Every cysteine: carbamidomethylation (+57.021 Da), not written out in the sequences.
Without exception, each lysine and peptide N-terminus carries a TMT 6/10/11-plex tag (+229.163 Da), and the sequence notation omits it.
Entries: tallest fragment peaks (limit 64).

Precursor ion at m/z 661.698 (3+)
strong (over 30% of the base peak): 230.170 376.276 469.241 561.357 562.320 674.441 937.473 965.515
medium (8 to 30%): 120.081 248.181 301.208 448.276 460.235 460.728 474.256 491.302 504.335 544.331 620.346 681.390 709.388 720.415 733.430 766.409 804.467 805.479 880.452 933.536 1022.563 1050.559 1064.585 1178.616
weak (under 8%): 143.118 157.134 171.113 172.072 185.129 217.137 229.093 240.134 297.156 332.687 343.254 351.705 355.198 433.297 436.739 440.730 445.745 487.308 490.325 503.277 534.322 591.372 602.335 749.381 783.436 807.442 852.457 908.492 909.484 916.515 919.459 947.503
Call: AFNFGNGLQMLGQK (near certain)
Chemical formula: C84[13C]8H145N21[15N]2O23S
Calculated monoisotopic mass: 1982.0813 Da
Cleavages seen: 13 of 13
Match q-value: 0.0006
From protein: Fatty acid CoA ligase Acsl3 (ACSL3, O95573)
Protein positions: 144-157
Precursor neutral mass: 1982.072 Da
Order taken from the database: none
Labelled peaks: 120.08 imm. F, 143.12 GL-CO internal, 171.11 GL internal, 172.07 GN internal, 229.09 GNG internal, 230.17 whole tag, 301.21 b1, 376.28 y1, 448.28 b2, 487.31 y2-NH3, 504.34 y2, 534.32 a3, 544.33 y3-NH3, 561.36 y3, 562.32 b3, 674.44 y4, 681.39 a4, 709.39 b4, 749.38 b5-NH3, 766.41 b5, 805.48 y5, 852.46 a6, 880.45 b6, 909.48 a7, 916.52 y6-NH3, 919.46 b7-H2O, 933.54 y6, 937.47 b7, 1022.56 a8, 1050.56 b8, 1178.62 b9

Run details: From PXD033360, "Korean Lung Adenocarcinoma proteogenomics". Species: Homo sapiens. Experimental condition: material: lung tissue; clinical group: never-smoker lung adenocarcinoma without EGFR or ALK alteration; extract: tryptic peptides, high-pH reversed-phase fraction, global proteome; fraction: 3. The proteins underwent trypsin digestion. Spectra were recorded on Q Exactive using HCD fragmentation.